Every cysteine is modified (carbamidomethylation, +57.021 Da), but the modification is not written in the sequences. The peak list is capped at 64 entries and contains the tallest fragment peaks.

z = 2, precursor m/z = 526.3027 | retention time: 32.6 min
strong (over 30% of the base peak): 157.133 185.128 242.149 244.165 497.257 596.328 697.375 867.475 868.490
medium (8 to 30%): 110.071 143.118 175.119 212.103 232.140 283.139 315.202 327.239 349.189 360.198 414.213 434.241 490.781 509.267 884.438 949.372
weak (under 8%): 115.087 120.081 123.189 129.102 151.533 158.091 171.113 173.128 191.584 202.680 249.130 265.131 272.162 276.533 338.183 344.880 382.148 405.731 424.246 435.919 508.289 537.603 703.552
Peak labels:
697.375,y6
867.475,y8
497.257,y4
157.133,a2
242.149,b3
596.328,y5
185.128,b2
349.189,y6^2
434.241,y8^2
143.118,internal LG-28
175.119,y1
110.071,imm H
490.781,y9^2
232.140,y2
360.198,y3
405.731,y7^2
338.183,internal TVH
272.162,internal GIT
171.113,internal LG
158.091,y1-17
Best hit: ALGITVHQGR [0.99]
Chemical formula: C45H78N16O13; Monoisotopic mass: 1050.5934 Da; Error: -2.5 ppm; Explained intensity: 63%; Organism: Homo sapiens; Neutral mass: 1050.591 Da

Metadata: The specimen is from Homo sapiens. Fragmentation by HCD.